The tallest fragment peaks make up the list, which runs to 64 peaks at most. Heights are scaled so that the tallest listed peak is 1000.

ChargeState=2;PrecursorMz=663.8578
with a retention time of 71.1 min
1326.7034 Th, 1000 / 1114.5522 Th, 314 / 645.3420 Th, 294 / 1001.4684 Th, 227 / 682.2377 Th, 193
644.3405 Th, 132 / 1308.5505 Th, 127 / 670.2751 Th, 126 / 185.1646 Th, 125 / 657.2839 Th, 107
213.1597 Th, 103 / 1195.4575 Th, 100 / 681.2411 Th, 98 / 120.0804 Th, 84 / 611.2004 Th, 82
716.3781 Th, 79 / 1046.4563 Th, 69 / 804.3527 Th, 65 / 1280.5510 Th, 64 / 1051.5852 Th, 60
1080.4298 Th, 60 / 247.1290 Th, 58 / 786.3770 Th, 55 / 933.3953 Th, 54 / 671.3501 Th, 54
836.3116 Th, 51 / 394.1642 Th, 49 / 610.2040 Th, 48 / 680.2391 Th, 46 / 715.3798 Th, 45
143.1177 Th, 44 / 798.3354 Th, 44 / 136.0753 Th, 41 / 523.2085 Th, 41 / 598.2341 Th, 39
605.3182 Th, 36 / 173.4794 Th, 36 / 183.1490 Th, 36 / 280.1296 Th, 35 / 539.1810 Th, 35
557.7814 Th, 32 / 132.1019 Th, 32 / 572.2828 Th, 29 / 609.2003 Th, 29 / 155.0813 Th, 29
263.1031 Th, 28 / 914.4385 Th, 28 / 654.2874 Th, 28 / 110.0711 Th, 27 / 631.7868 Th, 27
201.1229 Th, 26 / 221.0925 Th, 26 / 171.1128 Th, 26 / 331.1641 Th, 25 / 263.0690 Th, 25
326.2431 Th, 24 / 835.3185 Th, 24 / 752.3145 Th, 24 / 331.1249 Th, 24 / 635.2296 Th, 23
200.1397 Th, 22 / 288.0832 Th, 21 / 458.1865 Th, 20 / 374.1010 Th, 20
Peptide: VILSQDSFYRV (near certain)
Modifications: none | Molecular formula: C61H95N15O18 | Mass error: +2.3 ppm | Matched intensity: 43% | Bond coverage: 6 of 10 | Organism: Homo sapiens | Precursor neutral mass: 1325.701 Da
Ion assignments:
- immonium F, 120.0804
- immonium Y, 136.0753
- a2, 185.1646
- b2, 213.1597
- b3, 326.2431
- internal-SQD, 331.1249
- y9²⁺, 557.7814
- b10²⁺, 605.3182
- y5, 671.3501
- y6, 786.3770
- y7, 914.4385
- y8, 1001.4684
- y9, 1114.5522
- precursor, 1326.7034

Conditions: Organism: Homo sapiens. Sample conditions: run type: fraction series; strain: SK-N-MC expressing HLA-A*02:01; material: cells; health: Ewing sarcoma; treatment: untreated; extract: HLA class I peptides (bb7.2 immunoprecipitation); fraction: 4. The peptides under study were measured in the absence of a protease digestion step. Mass spectrometer: Orbitrap Fusion.